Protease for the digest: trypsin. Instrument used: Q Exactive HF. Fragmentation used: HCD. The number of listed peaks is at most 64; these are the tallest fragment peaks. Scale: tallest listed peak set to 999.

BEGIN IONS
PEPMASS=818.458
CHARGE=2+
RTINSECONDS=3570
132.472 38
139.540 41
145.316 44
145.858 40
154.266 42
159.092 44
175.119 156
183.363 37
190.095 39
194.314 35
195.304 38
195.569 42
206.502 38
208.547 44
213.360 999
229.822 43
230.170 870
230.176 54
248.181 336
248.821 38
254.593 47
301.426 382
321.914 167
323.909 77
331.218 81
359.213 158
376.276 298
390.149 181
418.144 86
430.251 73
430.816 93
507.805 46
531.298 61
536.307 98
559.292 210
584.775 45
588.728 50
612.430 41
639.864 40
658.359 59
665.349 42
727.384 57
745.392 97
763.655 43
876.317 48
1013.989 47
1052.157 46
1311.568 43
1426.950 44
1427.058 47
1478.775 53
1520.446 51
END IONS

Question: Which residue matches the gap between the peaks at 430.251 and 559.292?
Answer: gap=129.041; residue=glutamate (E); residue mass=129.043

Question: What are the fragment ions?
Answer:
y1: 376.276
y2: 536.307
y3: 665.349
b1: 359.213
b2: 430.251
b3: 559.292
b4: 658.359
b5: 745.392
b5-H2O: 727.384
a1: 331.218
a3: 531.298
cleaved tag: 230.170

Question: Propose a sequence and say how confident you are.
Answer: (tmt)-EAEVSLLEC(cam)K(tmt)
Probability correct: 0.99

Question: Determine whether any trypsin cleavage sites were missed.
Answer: It has none.

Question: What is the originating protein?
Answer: E3 ubiquitin-protein ligase NHLRC1 (Nhlrc1, Q8BR37), residues 20 to 29.

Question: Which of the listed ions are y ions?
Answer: y1, y2 and y3.

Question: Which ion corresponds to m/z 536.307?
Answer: The peak at m/z 536.307 belongs to y2, i.e. the last 2 residues (CK), charge 1+.